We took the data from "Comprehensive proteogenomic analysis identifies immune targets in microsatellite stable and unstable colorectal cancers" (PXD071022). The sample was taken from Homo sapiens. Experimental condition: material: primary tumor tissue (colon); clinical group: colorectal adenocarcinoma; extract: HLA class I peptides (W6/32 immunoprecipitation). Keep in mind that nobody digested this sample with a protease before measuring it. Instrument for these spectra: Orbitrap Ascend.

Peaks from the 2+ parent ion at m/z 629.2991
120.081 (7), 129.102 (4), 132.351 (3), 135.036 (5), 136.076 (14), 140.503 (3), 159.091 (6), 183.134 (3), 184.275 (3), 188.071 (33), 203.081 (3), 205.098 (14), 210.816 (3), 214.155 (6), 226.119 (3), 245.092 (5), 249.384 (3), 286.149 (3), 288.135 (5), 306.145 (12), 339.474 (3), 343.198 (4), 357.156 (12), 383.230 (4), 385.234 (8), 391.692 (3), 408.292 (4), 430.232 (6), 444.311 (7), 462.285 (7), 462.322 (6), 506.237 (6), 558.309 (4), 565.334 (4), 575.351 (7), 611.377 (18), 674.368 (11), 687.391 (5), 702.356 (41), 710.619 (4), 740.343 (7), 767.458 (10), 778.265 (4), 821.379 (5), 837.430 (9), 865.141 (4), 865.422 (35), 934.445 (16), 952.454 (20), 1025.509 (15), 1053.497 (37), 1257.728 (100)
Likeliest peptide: REYGPVYSTW
ID confidence: very strong, 99%
PTMs: none | Formula: C59H80N14O17 | Mass error: +0.8 ppm | Matched intensity: 44% | Protein match: Sorting nexin-30 (SNX30, Q5VWJ9) | Protein positions: 278-287 | Protein's organism: Homo sapiens | Order not shown by the fragments: R1-E2, Y3-G4, P5-V6
Peak annotations: 136.08 imm(Y); 159.09 imm(W); 205.10 y1; 286.15 b2; 288.14 y2-18; 306.15 y2; 506.24 b4; 674.37 a6; 702.36 b6; 837.43 a7; 865.42 b7; 934.45 b8-18; 952.45 b8; 1025.51 a9; 1053.50 b9